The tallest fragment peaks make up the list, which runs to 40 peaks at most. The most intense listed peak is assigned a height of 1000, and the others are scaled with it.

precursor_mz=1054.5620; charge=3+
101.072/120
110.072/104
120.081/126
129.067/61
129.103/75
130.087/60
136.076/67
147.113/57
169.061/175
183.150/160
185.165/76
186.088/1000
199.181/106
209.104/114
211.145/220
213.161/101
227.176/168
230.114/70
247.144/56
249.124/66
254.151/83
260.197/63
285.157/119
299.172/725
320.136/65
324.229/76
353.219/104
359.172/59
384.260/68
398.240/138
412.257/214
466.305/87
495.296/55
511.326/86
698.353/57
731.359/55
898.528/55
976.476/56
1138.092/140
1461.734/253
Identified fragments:
| m/z | ion |
|---|---|
| 147.113 | y1 |
| 260.197 | y2 |
| 1461.734 | y12 |
| 976.476 | y17^2 |
| 1138.092 | y20^2 |
| 186.088 | b2 |
| 299.172 | b3 |
| 412.257 | b4 |
| 511.326 | b5 |
| 129.103 | y1-18 |
| 130.087 | y1-17 |
| 169.061 | b2-17 |
| 384.260 | a4 |
| 183.150 | internal PL-28 |
| 185.165 | internal LV-28 |
| 199.181 | internal IL-28 |
| 211.145 | internal PL |
| 213.161 | internal LV |
| 227.176 | internal IL |
| 230.114 | internal TQ |
| 247.144 | internal VF |
| 249.124 | internal FT |
| 254.151 | internal GVP |
| 285.157 | internal IGN |
| 324.229 | internal PLI |
| 398.240 | internal LIGN |
| 495.296 | internal PLIGN |
| 101.072 | immonium Q |
| 120.081 | immonium F |
| 136.076 | immonium Y |
Best candidate: GQILVFTQPLIGNYGVPSNERDEFNLLK
Match confidence: 0.90
Also possible: none
Chemical formula: C144H225N37O43
Precursor error: +2.7 ppm
Protein: Carbamoyl phosphate synthase arginine-specific small chain (arg-2, P22572)
Residues: 100-127
Taxon: Neurospora crassa
Neutral mass: 3160.664 Da

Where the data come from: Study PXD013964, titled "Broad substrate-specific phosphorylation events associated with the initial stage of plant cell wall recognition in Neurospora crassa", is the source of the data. The sample was prepared from Neurospora crassa. The sample: strain: FGSC 2489; genotype: wild type; medium: Vogel's salts, pre-grown on 2% sucrose; treatment: cellobiose; dose: 0.5%; time: 2 minute. Cleaved with trypsin. Spectra from Q Exactive.